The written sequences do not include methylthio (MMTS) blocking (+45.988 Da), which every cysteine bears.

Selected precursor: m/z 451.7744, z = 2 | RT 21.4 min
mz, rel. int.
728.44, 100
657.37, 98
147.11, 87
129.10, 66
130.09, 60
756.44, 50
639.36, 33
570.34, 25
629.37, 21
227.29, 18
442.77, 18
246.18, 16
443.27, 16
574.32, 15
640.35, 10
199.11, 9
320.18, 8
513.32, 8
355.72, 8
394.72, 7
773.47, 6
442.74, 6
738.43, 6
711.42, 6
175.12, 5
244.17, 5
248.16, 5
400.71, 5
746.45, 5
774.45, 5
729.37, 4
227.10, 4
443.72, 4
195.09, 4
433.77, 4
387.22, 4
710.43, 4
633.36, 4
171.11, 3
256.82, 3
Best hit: RLATAGSVK
Reliability: firm
Modified residues: none
Chemical formula: C38H71N13O12
Theoretical neutral mass: 901.5345 Da
Bond coverage: 6 of 8
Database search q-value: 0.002
Measured neutral mass: 901.534 Da
Labelled peaks: 129.10 y1-H2O, 130.09 y1-NH3, 147.11 y1, 246.18 y2, 248.16 b5-H2O++, 320.18 b7-H2O++, 442.77 precursor-H2O++, 443.27 precursor-NH3++, 513.32 b5, 570.34 b6, 629.37 a7, 633.36 y7, 639.36 b7-H2O, 657.37 b7, 728.44 a8, 738.43 b8-H2O, 746.45 y8, 756.44 b8

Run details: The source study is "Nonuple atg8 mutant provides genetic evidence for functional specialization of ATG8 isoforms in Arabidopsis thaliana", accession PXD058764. The sample originates from Arabidopsis thaliana. Recorded for this sample: strain: Col-0; material: seedlings, 7-day-old; extract: streptavidin pull-down of biotinylated proteins, on-bead trypsin digest. Protease for the digest: trypsin. Fragmentation: HCD; instrument: Orbitrap Exploris 480.